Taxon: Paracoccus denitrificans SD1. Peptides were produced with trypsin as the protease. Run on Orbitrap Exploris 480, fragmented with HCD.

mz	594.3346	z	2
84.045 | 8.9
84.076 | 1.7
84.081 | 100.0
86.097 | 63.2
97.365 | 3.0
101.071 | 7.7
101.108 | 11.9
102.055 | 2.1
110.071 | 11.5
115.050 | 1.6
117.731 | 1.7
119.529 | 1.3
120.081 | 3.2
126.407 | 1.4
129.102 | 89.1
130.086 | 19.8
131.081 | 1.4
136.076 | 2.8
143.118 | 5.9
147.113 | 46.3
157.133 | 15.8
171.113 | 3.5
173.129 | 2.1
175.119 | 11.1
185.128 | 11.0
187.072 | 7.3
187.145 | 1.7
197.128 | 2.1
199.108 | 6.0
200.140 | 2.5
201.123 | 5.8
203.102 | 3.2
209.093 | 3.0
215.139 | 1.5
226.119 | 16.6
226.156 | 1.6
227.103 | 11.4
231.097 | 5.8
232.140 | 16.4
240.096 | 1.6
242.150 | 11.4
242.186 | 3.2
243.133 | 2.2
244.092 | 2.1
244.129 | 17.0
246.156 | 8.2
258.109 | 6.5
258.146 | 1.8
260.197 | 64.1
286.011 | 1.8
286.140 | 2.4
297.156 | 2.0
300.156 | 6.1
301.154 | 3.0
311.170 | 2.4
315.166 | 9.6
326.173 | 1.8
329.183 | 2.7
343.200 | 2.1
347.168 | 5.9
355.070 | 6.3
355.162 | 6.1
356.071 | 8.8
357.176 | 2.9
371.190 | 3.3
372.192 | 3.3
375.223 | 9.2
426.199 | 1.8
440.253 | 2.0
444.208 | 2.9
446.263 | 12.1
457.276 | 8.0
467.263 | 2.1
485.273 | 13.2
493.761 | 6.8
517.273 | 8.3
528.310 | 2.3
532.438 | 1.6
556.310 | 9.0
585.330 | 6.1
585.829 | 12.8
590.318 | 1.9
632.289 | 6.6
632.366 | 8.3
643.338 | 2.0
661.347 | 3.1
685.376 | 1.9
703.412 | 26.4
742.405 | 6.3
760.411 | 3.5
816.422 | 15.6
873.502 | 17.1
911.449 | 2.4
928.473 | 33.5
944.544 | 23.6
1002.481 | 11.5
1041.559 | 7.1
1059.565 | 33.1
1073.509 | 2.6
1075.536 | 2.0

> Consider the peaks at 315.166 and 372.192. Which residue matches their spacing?
The residue matching the gap of 57.026 is glycine (G), residue mass 57.021.

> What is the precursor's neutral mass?
First m/z − 1.00728, then × 2: 1186.655 Da.

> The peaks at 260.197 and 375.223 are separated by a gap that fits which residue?
A residue mass of 115.027, that of aspartate (D), matches the observed gap of 115.026.

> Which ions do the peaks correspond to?
147.113: y1 +K, 260.197: y2 +L, 375.223: y3 +D, 446.263: y4 +A, 632.366: y6 +SV, 873.502: y9 +GIA, 944.544: y10 +A, 1059.565: y11 +D, 244.129: b2 +KD, 315.166: b3 +A, 372.192: b4 +G, 485.273: b5 +I, 556.310: b6 +A, 643.338: b7 +S, 742.405: b8 +V, 928.473: b10 +AD, 1041.559: b11 +L, 129.102: y1-H2O, 130.086: y1-NH3, 242.186: y2-H2O, 528.310: y5-NH3, 343.200: y7-H2O(2+), 226.119: b2-H2O, 227.103: b2-NH3, 297.156: b3-H2O, 355.162: b4-NH3, 467.263: b5-H2O, 911.449: b10-NH3, 101.108: a1, 457.276: a5, 585.330: parent-H2O(2+), 585.829: parent-NH3(2+), 143.118: int GI-CO, 157.133: int IA-CO, 171.113: int GI, 185.128: int IA, 187.072: int DA, 242.150: int AGI, 244.092: int DAG, 258.146: int ASV, 286.140: int VAD, 300.156: int ADL, 329.183: int GIAS, 357.176: int DAGI, 84.081: K-NH3 immonium, 86.097: L/I immonium

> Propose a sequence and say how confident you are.
KDAGIASVADLK
Match probability: 99%